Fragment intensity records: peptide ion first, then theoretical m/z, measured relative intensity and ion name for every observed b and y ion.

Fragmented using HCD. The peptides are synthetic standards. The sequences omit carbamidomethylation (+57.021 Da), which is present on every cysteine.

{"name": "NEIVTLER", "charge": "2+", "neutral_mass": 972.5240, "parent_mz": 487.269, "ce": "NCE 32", "moz": [175.12, 244.09, 304.16, 357.18, 417.25, 518.29, 617.36, 730.45, 859.49], "rel": [130, 470, 40, 180, 90, 550, 1000, 720, 40], "label": ["y1", "b2", "y2", "b3", "y3", "y4", "y5", "y6", "y7"]}

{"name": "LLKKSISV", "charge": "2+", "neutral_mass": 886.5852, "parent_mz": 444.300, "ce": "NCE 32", "moz": [118.09, 205.12, 227.18, 242.19, 331.22, 342.24, 355.27, 385.76, 387.76, 405.23, 483.37, 533.33, 570.40, 661.42, 683.48, 770.51, 774.51], "rel": [230, 540, 170, 80, 60, 20, 30, 60, 320, 20, 50, 310, 210, 1000, 110, 70, 280], "label": ["y1", "y2", "b2", "b4^2", "y6^2", "b6^2", "b3", "b7^2", "y7^2", "y4", "b4", "y5", "b5", "y6", "b6", "b7", "y7"]}

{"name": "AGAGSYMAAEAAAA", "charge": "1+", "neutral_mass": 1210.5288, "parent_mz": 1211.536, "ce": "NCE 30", "moz": [344.16, 507.22, 638.26, 709.30, 780.33, 909.38, 980.41, 1051.45], "rel": [271, 457, 629, 1000, 617, 469, 629, 210], "label": ["b5", "b6", "b7", "b8", "b9", "b10", "b11", "b12"]}

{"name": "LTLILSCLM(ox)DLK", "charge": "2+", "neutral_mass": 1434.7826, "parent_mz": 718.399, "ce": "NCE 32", "moz": [147.11, 215.14, 260.20, 328.22, 375.22, 441.31, 522.26, 795.37, 882.41, 995.49, 1108.57, 1221.66], "rel": [110, 712, 55, 452, 68, 110, 110, 219, 822, 1000, 356, 96], "label": ["y1", "b2", "y2", "b3", "y3", "b4", "y4", "y6", "y7", "y8", "y9", "y10"]}

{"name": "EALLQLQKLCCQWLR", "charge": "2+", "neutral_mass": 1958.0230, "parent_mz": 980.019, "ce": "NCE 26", "moz": [175.12, 201.09, 288.20, 314.17, 427.26, 474.28, 555.31, 582.29, 602.34, 668.40, 702.87, 762.37, 766.89, 796.46, 823.44, 879.98, 915.50, 922.40, 924.55, 1035.49, 1037.64, 1163.58, 1197.67, 1291.64, 1357.70, 1404.72, 1532.78, 1645.87, 1784.92], "rel": [510, 280, 160, 670, 290, 210, 410, 50, 140, 390, 150, 250, 380, 210, 690, 490, 170, 840, 120, 1000, 310, 680, 110, 860, 60, 650, 330, 70, 50], "label": ["y1", "b2", "y2", "b3", "b4", "y3", "b5", "y8^2", "y4", "b6", "y10^2", "y5", "y11^2", "b7", "y12^2", "y13^2", "y14^2", "y6", "b8", "y7", "b9", "y8", "b10", "y9", "b11", "y10", "y11", "y12", "b14"]}

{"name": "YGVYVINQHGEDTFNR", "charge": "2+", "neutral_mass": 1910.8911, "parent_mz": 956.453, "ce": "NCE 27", "moz": [175.12, 221.09, 289.16, 320.16, 483.22, 537.28, 582.29, 609.27, 652.30, 665.81, 695.38, 715.34, 781.35, 796.88, 838.37, 846.41, 874.92, 937.48, 975.43, 1074.54, 1103.49, 1217.53, 1330.61, 1375.63, 1429.68, 1592.75], "rel": [154, 154, 77, 615, 461, 692, 461, 77, 154, 308, 154, 308, 77, 615, 769, 154, 154, 77, 846, 231, 308, 1000, 769, 231, 231, 77], "label": ["y1", "b2", "y2", "b3", "b4", "y4", "b5", "y10^2", "y5", "y11^2", "b6", "y12^2", "y6", "y13^2", "y7", "y14^2", "y15^2", "b8", "y8", "b9", "y9", "y10", "y11", "b12", "y12", "y13"]}

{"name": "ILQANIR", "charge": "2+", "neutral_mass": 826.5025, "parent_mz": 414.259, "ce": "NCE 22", "moz": [175.12, 227.18, 301.17, 355.23, 357.72, 402.25, 473.28, 601.34, 714.43], "rel": [20, 300, 100, 60, 130, 40, 260, 1000, 170], "label": ["y1", "b2", "y5^2", "b3", "y6^2", "y3", "y4", "y5", "y6"]}

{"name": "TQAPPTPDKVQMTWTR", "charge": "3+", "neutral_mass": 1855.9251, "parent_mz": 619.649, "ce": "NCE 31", "moz": [175.12, 230.11, 301.15, 462.25, 525.28, 563.29, 631.32, 681.85, 694.33, 730.37, 778.90, 808.38, 814.42, 822.39, 921.46, 1049.56, 1261.64, 1362.68, 1459.74], "rel": [30, 470, 150, 30, 20, 40, 200, 70, 50, 180, 1000, 20, 220, 90, 50, 40, 100, 30, 50], "label": ["y1", "b2", "b3", "y3", "y8^2", "y4", "y10^2", "y11^2", "y5", "y12^2", "y13^2", "b8", "y14^2", "y6", "y7", "y8", "y10", "y11", "y12"]}

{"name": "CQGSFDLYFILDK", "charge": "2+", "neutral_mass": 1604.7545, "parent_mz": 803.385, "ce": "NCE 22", "moz": [147.11, 262.14, 289.10, 346.12, 375.22, 433.15, 488.31, 580.22, 635.38, 695.25, 723.37, 798.44, 808.33, 911.52, 971.39, 1026.55, 1118.46, 1173.62, 1231.55, 1260.65, 1317.67, 1344.63, 1459.66], "rel": [70, 190, 710, 180, 350, 160, 170, 40, 250, 80, 60, 230, 60, 160, 90, 270, 70, 280, 110, 160, 1000, 50, 40], "label": ["y1", "y2", "b2", "b3", "y3", "b4", "y4", "b5", "y5", "b6", "y12^2", "y6", "b7", "y7", "b8", "y8", "b9", "y9", "b10", "y10", "y11", "b11", "b12"]}

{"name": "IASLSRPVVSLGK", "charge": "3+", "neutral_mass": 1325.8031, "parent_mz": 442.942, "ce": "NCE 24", "moz": [147.11, 185.13, 204.13, 272.16, 404.25, 471.79, 528.33, 571.85, 607.37, 699.44], "rel": [20, 140, 40, 10, 20, 60, 70, 1000, 730, 10], "label": ["y1", "b2", "y2", "b3", "y4", "y9^2", "y10^2", "y11^2", "y12^2", "y7"]}

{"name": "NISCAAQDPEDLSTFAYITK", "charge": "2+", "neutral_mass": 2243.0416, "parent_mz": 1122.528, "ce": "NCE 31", "moz": [147.11, 228.13, 248.16, 315.17, 361.24, 475.20, 524.31, 546.23, 595.34, 617.27, 692.85, 742.41, 745.33, 860.36, 930.49, 957.41, 1043.58, 1086.45, 1158.60, 1287.65, 1314.56, 1384.70, 1499.73, 1627.79, 1698.82, 1769.86], "rel": [100, 600, 300, 160, 230, 70, 290, 210, 270, 260, 40, 190, 80, 130, 270, 30, 180, 20, 100, 40, 20, 1000, 370, 100, 150, 50], "label": ["y1", "b2", "y2", "b3", "y3", "b4", "y4", "b5", "y5", "b6", "y12^2", "y6", "b7", "b8", "y8", "b9", "y9", "b10", "y10", "y11", "b12", "y12", "y13", "y14", "y15", "y16"]}

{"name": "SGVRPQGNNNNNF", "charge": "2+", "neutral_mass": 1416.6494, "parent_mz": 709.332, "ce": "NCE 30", "moz": [145.06, 166.09, 244.13, 280.13, 394.17, 400.23, 455.73, 508.22, 512.75, 569.77, 625.34, 626.79, 682.36, 796.41, 910.45, 1018.43, 1024.49, 1138.53, 1174.53], "rel": [32, 84, 95, 221, 53, 1000, 105, 21, 221, 358, 589, 200, 168, 326, 337, 105, 358, 337, 63], "label": ["b2", "y1", "b3", "y2", "y3", "b4", "b9^2", "y4", "b10^2", "b11^2", "b6", "b12^2", "b7", "b8", "b9", "y9", "b10", "b11", "y10"]}

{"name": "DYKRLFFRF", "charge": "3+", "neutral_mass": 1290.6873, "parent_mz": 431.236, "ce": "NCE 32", "moz": [166.09, 282.15, 322.19, 443.26, 469.26, 507.31, 588.84, 616.32, 729.41], "rel": [10, 20, 40, 190, 160, 1000, 210, 100, 80], "label": ["y1", "b4^2", "y2", "y6^2", "y3", "y7^2", "y8^2", "y4", "y5"]}